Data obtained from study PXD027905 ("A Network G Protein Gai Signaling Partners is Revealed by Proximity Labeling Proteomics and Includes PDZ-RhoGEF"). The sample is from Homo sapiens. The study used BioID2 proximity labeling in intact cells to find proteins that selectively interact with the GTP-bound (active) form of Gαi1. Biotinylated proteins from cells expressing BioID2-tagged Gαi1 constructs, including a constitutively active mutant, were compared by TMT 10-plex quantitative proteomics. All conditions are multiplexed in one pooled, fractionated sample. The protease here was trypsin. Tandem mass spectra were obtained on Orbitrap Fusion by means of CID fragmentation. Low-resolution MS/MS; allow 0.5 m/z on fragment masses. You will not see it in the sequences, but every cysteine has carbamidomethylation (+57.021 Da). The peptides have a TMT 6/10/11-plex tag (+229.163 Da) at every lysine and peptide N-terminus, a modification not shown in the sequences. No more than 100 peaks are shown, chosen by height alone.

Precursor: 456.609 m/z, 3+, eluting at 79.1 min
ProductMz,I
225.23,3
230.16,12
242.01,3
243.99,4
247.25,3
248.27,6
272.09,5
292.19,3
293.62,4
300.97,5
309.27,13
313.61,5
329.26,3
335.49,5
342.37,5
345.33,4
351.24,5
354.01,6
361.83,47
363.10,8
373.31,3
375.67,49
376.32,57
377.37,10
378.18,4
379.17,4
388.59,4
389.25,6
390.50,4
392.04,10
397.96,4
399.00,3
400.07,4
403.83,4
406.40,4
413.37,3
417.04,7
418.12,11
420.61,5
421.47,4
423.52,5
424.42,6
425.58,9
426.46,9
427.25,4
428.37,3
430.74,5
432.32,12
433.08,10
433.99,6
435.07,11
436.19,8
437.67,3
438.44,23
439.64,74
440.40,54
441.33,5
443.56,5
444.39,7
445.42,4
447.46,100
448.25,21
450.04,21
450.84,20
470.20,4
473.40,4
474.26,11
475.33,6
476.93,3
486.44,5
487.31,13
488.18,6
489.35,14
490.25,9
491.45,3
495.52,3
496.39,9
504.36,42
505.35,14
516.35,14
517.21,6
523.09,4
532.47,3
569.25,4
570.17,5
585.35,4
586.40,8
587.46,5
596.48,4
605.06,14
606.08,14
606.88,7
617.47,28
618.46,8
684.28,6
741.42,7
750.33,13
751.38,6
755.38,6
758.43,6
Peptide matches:
1) FQVM[+15.9949]IQK (0.70)
2) M[+15.9949]VQFLQK (0.05)
Observed mass: 1366.805 Da
Peak annotations (best match):
y1 +K	376.32
y2 +Q	504.36
y3 +I	617.47
y3²⁺	309.27
y5²⁺ +VM[+15.9949]	432.32
y6²⁺ +Q	496.39
b3-H2O	586.40
b2-H2O or y2-NH3	487.31
y3 13C	618.46